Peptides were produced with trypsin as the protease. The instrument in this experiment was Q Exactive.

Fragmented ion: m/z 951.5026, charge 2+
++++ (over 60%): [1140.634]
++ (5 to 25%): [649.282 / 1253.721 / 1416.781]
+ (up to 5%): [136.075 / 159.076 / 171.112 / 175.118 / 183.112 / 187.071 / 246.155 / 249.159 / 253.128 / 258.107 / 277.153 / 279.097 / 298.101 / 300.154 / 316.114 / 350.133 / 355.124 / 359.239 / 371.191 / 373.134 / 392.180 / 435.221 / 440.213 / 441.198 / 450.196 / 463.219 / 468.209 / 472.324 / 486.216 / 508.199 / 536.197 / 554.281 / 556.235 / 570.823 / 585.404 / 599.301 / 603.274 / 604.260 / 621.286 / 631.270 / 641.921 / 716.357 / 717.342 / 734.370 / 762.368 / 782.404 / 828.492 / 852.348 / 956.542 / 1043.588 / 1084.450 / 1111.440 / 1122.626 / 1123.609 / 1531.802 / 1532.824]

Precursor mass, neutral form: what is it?
By the relation M = (m/z − 1.00728) × 2, M is 1900.991 Da.

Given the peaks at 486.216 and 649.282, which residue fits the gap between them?
Taking the difference yields 163.066, in agreement with tyrosine (Y), residue mass 163.063.

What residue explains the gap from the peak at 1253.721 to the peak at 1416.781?
They sit 163.060 apart, and that matches tyrosine (Y) (residue mass 163.063).

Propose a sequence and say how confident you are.
LGEADYIPSQQDILLAR (99%)

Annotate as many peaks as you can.
175.118 (y1), 246.155 (y2), 359.239 (y3), 472.324 (y4), 585.404 (y5), 828.492 (y7), 956.542 (y8), 1043.588 (y9), 1140.634 (y10), 570.823 (y10++), 1253.721 (y11), 1416.781 (y12), 1531.802 (y13), 171.112 (b2), 300.154 (b3), 371.191 (b4), 486.216 (b5), 649.282 (b6), 762.368 (b7), 1122.626 (y10-H2O), 1123.609 (y10-NH3), 468.209 (b5-H2O), 631.270 (b6-H2O), 621.286 (a6), 734.370 (a7), 159.076 (internal-GE-CO), 187.071 (internal-GE), 249.159 (internal-YI-CO), 258.107 (internal-GEA), 277.153 (internal-YI), 279.097 (internal-DY), 298.101 (internal-EAD-H2O), 316.114 (internal-EAD), 350.133 (internal-ADY), 373.134 (internal-GEAD), 392.180 (internal-DYI), 463.219 (internal-ADYI), 556.235 (internal-PSQQD), 136.075 (imm Y)

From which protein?
G protein subunit alpha 13 (GNA13, A0A8C0LSB2), residues 184 to 200.

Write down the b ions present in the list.
b2, b3, b4, b5, b6 and b7.

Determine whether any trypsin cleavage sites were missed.
None present.